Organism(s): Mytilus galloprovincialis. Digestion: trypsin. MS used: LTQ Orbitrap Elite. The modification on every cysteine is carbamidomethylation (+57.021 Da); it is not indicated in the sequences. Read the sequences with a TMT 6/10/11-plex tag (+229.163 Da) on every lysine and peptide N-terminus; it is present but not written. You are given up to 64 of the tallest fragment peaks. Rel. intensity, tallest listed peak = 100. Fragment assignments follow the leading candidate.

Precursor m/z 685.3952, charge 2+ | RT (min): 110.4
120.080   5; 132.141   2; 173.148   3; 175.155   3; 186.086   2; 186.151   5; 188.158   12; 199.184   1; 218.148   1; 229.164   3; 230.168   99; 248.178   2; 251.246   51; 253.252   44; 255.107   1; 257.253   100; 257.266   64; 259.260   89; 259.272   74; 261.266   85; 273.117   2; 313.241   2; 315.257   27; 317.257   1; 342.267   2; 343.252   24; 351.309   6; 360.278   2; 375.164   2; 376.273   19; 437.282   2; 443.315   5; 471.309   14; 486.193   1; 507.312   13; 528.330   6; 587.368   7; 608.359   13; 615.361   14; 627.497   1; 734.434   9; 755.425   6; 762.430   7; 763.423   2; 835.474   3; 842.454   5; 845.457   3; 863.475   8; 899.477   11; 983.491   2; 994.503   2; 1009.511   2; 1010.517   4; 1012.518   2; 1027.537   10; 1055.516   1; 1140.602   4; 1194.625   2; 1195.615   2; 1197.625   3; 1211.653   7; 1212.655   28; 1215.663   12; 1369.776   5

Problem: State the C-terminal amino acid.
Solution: It is lysine (K).

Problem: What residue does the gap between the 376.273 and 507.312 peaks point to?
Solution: It works out to 131.039, which fits methionine (M) (residue mass 131.040).

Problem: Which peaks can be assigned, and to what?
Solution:
m/z 376.273: y1
m/z 507.312: y2
m/z 608.359: y3
m/z 755.425: y4
m/z 842.454: y5
m/z 899.477: y6
m/z 1027.537: y7
m/z 343.252: b1
m/z 471.309: b2
m/z 528.330: b3
m/z 615.361: b4
m/z 762.430: b5
m/z 863.475: b6
m/z 1010.517: y7-NH3
m/z 845.457: b6-H2O
m/z 315.257: a1
m/z 443.315: a2
m/z 587.368: a4
m/z 734.434: a5
m/z 835.474: a6
m/z 1369.776: precursor
m/z 255.107: internal QGS-H2O
m/z 273.117: internal QGS
m/z 120.080: imm. F
m/z 230.168: tag ion

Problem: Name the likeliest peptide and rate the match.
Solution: LQGSFTMK
Assignment confidence: 99%

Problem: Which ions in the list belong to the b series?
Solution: b1, b2, b3, b4, b5 and b6.

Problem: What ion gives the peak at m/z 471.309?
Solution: Peak m/z 471.309 -> b2: the first 2 residues (LQ), charge 1+.